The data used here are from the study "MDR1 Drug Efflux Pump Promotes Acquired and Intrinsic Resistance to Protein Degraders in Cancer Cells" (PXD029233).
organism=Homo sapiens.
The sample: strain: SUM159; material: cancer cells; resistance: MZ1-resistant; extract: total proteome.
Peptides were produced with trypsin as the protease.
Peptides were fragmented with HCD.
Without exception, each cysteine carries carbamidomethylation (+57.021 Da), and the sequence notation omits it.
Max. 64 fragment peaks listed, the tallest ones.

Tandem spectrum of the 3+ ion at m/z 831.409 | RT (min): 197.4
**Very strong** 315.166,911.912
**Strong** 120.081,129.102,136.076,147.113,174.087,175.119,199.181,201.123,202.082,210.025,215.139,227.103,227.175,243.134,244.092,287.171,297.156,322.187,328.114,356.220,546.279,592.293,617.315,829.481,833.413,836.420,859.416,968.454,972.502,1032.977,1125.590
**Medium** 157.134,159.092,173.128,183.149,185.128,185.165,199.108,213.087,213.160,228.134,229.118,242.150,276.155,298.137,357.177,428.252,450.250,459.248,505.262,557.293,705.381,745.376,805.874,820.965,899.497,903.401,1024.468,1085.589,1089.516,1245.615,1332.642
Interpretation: NSLIELPDDYSCLLNQASHFR (90%)
PTMs: only the fixed ones
Formula: C108H166N30O36S
Intensity explained: 67%
Cleavages seen: 17 of 20
Protein match: E3 ubiquitin-protein ligase UBR1 (UBR1, Q8IWV7)
Order taken from the database: N1-S2, P7-D8, D9-Y10
Ion assignments:
- b3, 315.166
- y15^2, 911.912
- b2, 202.082
- immonium Y, 136.076
- b3-18, 297.156
- immonium F, 120.081
- y1, 175.119
- y16^2, 968.454
- IE internal, 243.134
- y7, 859.416
- PDD internal, 328.114
- LI-28 internal, 199.181
- SL internal, 201.123
- IE-28 internal, 215.139
- y4, 546.279
- LI internal, 227.175
- y8, 972.502
- a3, 287.171
- y2, 322.187
- y17^2, 1032.977
- a2, 174.087
- LIE internal, 356.220
- y5, 617.315
- PD internal, 213.087
- y3, 459.248
- y11, 1332.642
- y18^2, 1089.516
- y15-17^2, 903.401
- b4, 428.252
- y6, 745.376
- b3-17, 298.137
- b5, 557.293
- y17-17^2, 1024.468
- SL-28 internal, 173.128
- y10, 1245.615
- y9, 1085.589
- LN internal, 228.134
- y13^2, 805.874